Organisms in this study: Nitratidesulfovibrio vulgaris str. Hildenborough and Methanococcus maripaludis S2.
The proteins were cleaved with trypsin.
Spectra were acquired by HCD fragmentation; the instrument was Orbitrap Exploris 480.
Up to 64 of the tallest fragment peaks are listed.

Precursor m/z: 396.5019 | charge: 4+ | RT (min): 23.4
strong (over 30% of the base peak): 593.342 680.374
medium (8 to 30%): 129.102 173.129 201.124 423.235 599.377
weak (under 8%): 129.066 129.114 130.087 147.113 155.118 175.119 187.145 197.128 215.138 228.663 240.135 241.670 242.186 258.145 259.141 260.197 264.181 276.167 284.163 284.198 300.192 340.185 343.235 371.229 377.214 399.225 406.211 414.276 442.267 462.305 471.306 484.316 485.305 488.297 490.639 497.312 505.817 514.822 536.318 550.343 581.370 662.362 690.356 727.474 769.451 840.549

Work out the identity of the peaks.
147.11 y1 +K, 260.20 y2 +I, 599.38 y5 +PLE, 300.19 y5++, 727.47 y6 +K, 840.55 y7 +L, 471.31 y8++ +T, 514.82 y9++ +S, 550.34 y10++ +A, 490.64 y13+++ +KEI, 242.19 b2 +IK, 371.23 b3 +E, 484.32 b4 +I, 129.10 y1-H2O, 130.09 y1-NH3, 581.37 y5-H2O, 462.31 y8-H2O++, 505.82 y9-H2O++, 343.24 a3

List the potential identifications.
IKEIASTLKPLEIK (99%)
Probably co-isolated: ISGLFTR, 2+, precursor 397.23. Ions: 175.12 y1, 201.12 b2, 258.15 b3, 276.17 y2, 423.24 y3, 536.32 y4, 593.34 y5, 680.37 y6